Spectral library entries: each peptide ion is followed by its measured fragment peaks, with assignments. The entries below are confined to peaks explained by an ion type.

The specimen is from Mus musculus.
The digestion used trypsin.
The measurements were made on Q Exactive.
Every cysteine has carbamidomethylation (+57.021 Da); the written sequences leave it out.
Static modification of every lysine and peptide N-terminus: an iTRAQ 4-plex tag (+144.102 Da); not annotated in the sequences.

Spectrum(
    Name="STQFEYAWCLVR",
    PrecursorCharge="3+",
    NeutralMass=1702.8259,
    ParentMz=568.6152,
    peak_mz=np.array([102.055, 120.081, 136.076, 145.108, 159.092, 175.119, 333.188, 387.271, 461.248, 547.302, 580.322, 608.317, 733.382, 737.359, 804.419, 882.416, 900.420, 967.482]),
    ab=np.array([17, 88, 100, 27, 59, 73, 22, 22, 79, 77, 21, 56, 88, 88, 57, 19, 19, 44]),
    ann=["imm(E)", "imm(F)", "imm(Y)", "intact tag", "imm(W)", "y1", "b2", "y3", "b3", "y4", "a4", "b4", "y5", "b5", "y6", "b6-H2O", "b6", "y7"]
)
Est. probability: 0.99

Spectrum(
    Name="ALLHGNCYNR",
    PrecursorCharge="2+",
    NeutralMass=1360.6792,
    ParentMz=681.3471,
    peak_mz=np.array([110.071, 133.043, 136.076, 145.108, 158.092, 175.119, 188.150, 195.087, 216.146, 251.150, 272.135, 301.235, 308.173, 309.131, 329.230, 332.102, 375.722, 414.319, 442.314, 452.225, 460.692, 469.160, 612.256, 709.271, 726.300, 766.294, 783.320, 903.353, 920.379, 1033.463, 1146.545]),
    ab=np.array([49, 9, 17, 38, 9, 38, 38, 14, 93, 12, 16, 25, 11, 11, 100, 20, 9, 28, 44, 8, 14, 10, 9, 10, 13, 11, 85, 24, 90, 37, 23]),
    ann=["imm(H)", "imm(C(cam))", "imm(Y)", "intact tag", "y1-NH3", "y1", "a1", "int(HG)", "b1", "int(LH)", "y2-NH3", "a2", "int(LHG)", "int(HGN)", "b2", "int(GNC)", "b6^2", "a3", "b3", "y3", "y7^2", "int(HGNC)", "y4", "y5-NH3", "y5", "y6-NH3", "y6", "y7-NH3", "y7", "y8", "y9"]
)
Est. probability: 0.99

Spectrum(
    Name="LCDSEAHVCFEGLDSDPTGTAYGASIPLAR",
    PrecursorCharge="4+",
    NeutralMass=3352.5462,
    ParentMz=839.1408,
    peak_mz=np.array([110.071, 136.076, 145.109, 171.113, 175.119, 181.097, 199.108, 211.144, 439.266, 456.293, 479.215, 528.749, 533.251, 569.377, 608.764, 656.409, 727.447, 746.820, 749.326, 775.330, 784.468, 820.364, 831.874, 889.387, 929.428, 947.531, 957.422, 981.410, 990.415, 1018.569, 1056.491, 1176.640]),
    ab=np.array([25, 29, 12, 20, 27, 10, 14, 11, 31, 63, 45, 18, 23, 15, 32, 32, 22, 30, 27, 48, 100, 64, 12, 24, 13, 82, 35, 12, 42, 24, 19, 11]),
    ann=["imm(H)", "imm(Y)", "intact tag", "int(GL)", "y1", "int(PT-H2O)", "int(PT)", "int(IP)", "y4-NH3", "y4", "b7^2", "b8^2", "b3", "y5", "b9^2", "y6", "y7", "b11^2", "b5", "b12^2", "y8", "b6", "b13^2", "b14^2", "a7", "y9", "b7", "b16-H2O^2", "b16^2", "y10", "b8", "y12"]
)
Est. probability: 0.99

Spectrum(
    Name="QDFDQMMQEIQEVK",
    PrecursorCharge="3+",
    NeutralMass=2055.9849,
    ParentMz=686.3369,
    peak_mz=np.array([104.053, 120.081, 145.109, 291.214, 388.195, 390.283, 500.281, 501.318, 519.326, 629.374, 630.357, 647.383, 650.290, 760.466, 778.349, 909.390, 1040.431]),
    ab=np.array([35, 27, 28, 97, 16, 67, 18, 16, 27, 17, 32, 20, 50, 21, 100, 62, 14]),
    ann=["imm(M)", "imm(F)", "intact tag", "y1", "b2", "y2", "y7-H2O^2", "y3-H2O", "y3", "y4-H2O", "y4-NH3", "y4", "b4", "y5", "b5", "b6", "b7"]
)
Est. probability: 0.99

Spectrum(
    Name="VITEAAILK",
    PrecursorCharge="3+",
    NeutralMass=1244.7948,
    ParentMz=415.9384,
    peak_mz=np.array([145.108, 216.182, 244.177, 291.215, 357.262, 404.299, 440.300, 458.310, 517.384, 559.358, 569.343, 587.354, 588.421, 658.390, 729.428]),
    ab=np.array([17, 6, 21, 86, 21, 100, 23, 13, 17, 7, 16, 47, 5, 44, 9]),
    ann=["intact tag", "a1", "b1", "y1", "b2", "y2", "b3-H2O", "b3", "y3", "a4", "b4-H2O", "b4", "y4", "b5", "b6"]
)
Est. probability: 0.99